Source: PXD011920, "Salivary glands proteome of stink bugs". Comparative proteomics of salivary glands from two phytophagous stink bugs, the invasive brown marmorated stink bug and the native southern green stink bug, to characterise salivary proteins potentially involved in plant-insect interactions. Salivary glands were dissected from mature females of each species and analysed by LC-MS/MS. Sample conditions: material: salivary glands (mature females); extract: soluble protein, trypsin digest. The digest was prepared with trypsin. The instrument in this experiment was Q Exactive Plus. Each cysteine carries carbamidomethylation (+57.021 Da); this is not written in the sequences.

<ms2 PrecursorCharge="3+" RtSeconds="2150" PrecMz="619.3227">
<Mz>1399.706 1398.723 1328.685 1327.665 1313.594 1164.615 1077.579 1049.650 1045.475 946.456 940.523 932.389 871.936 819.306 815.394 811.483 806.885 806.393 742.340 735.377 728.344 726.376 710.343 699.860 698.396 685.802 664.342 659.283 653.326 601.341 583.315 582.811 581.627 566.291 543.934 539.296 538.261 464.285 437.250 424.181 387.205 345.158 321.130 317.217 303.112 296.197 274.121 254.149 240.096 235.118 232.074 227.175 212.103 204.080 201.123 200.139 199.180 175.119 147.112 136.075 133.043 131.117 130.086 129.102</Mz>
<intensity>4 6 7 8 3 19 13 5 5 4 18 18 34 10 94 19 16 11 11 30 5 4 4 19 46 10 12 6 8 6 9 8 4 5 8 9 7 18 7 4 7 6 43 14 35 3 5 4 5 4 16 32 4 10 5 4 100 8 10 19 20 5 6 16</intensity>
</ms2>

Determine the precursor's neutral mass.
Take the m/z, subtract 1.00728, multiply what remains by 3, and you get 1854.946 Da.

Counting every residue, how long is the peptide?
Peptide length = 16 residues.

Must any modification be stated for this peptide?
Negative.

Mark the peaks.
y1 (147.112), y3 (317.217), y4 (464.285), y5 (601.341), y6 (698.396), y7 (811.483), y8 (940.523), y9 (1077.579), y9^2 (539.296), y10 (1164.615), y10^2 (582.811), y11 (1327.665), y11^2 (664.342), y12 (1398.723), y12^2 (699.860), y13^2 (735.377), y14^2 (815.394), y14^3 (543.934), y15^2 (871.936), y15^3 (581.627), b2 (227.175), b3 (387.205), b9 (1045.475), y1-H2O (129.102), y1-NH3 (130.086), y13-H2O^2 (726.376), y14-H2O^2 (806.393), y14-NH3^2 (806.885), a2 (199.180), internal-CA-CO (204.080), internal-CA (232.074), internal-PH (235.118), internal-LC (274.121), internal-CAA (303.112), internal-LCA (345.158), imm(C(cam)) (133.043), imm(Y) (136.075), y10^2 iso1 (583.315)

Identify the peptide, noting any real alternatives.
#1 ILCAAYSHELPHFGIK: almost certain, 99%